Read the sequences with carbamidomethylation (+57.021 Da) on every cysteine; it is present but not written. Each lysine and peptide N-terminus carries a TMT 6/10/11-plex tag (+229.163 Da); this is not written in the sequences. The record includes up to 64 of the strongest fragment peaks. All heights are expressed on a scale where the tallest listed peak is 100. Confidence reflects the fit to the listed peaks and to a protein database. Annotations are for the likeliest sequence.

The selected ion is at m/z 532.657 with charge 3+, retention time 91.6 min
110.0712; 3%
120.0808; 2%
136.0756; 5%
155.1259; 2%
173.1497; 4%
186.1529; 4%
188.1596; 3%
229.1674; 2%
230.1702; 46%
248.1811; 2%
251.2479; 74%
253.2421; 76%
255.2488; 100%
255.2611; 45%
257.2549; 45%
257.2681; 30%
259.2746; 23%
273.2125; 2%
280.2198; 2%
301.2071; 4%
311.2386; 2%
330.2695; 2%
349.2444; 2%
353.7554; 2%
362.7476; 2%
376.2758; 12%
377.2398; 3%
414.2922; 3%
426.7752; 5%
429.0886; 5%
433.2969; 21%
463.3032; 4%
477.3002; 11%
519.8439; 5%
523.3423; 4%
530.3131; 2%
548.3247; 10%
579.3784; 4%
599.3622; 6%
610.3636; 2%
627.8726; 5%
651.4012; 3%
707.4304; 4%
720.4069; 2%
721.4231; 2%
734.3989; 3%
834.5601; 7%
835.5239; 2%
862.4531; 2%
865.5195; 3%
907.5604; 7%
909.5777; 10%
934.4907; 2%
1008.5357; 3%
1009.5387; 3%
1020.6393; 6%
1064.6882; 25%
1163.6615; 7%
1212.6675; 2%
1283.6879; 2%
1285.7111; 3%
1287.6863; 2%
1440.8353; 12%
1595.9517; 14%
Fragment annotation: 120.0808: immonium F | 230.1702: intact tag | 349.2444: a1 | 376.2758: y1 | 377.2398: b1 | 433.2969: y2 | 530.3131: y3-H2O | 548.3247: y3 | 610.3636: y6++ | 734.3989: y4 | 834.5601: a3 | 1163.6615: b5 | 1595.9517: precursor
Matches:
1. FKQWN[Deamidated]GK 90%
Calculated mass: 1594.9440 Da
Intensity explained: 18%
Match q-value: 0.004
Source protein: Apoptosis-inducing factor 1, mitochondrial (A0A3Q2GLN5)
Species: Cyprinodon variegatus
Order not shown by the fragments: K2-Q3

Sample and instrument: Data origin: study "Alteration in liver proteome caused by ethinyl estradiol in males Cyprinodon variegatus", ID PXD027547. The analysed material came from Cyprinodon variegatus. Experimental condition: run type: fraction series; material: liver; sex: male; TMT mix: 5 ethinyl estradiol 100 ng/L pools and 5 solvent control (DMSO) pools; time: 7 days exposure. Cleaved with trypsin. Instrument for these spectra: LTQ Orbitrap Elite.